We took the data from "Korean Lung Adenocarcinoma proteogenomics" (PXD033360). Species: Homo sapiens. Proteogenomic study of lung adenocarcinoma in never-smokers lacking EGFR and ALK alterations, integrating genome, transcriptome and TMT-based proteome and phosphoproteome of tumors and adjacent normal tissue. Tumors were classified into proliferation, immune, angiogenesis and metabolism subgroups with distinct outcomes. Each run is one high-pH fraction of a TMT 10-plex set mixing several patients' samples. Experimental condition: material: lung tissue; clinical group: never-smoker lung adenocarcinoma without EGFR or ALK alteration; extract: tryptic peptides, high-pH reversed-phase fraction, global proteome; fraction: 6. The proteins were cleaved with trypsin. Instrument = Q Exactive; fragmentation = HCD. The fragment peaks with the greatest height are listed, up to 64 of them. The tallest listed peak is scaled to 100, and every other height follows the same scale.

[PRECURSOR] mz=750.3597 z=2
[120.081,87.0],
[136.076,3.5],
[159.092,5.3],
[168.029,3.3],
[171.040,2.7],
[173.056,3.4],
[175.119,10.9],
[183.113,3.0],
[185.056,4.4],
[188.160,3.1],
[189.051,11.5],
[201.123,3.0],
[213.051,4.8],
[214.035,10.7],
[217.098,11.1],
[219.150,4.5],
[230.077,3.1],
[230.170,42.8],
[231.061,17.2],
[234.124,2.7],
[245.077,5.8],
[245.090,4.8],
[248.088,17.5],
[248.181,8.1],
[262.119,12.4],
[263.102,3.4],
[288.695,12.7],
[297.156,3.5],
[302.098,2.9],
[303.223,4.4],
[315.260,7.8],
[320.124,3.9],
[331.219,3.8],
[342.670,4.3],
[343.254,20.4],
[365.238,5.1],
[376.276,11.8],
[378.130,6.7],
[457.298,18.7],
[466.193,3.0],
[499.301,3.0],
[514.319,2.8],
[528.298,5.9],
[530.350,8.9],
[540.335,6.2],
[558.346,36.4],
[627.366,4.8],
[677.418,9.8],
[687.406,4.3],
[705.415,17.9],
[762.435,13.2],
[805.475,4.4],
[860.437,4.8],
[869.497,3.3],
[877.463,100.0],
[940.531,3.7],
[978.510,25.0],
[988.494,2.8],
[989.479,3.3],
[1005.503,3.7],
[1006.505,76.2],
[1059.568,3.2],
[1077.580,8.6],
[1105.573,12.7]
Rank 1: [+229.1629]-LNTFGDEVFND (probable, 90%)
Precursor error: -6.3 ppm | Bond coverage: 9 of 10 | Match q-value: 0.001 | Source protein: Laminin subunit gamma-1 (LAMC1, P11047) | Protein positions: 256-266 | Species: Homo sapiens | Neutral mass: 1498.705 Da
Identified fragments: b6 877.463, imm F 120.081, b7 1006.505, intact tag 230.170, b3 558.346, a7 978.510, b1 343.254, b2 457.298, b4 705.415, y2 248.088, y2-NH3 231.061, b5 762.435, b8 1105.573, int(FN) 262.119, a4 677.418, a3 530.350, a8 1077.580, a1 315.260, y3-NH3 378.130, b3-H2O 540.335, int(DE) 245.077, b6-NH3 860.437, b4-H2O 687.406, int(FGD) 320.124, int(GD) 173.056, b7-NH3 989.479, y2-H2O 230.077, int(GDE) 302.098, b7-H2O 988.494, int(FN-CO) 234.124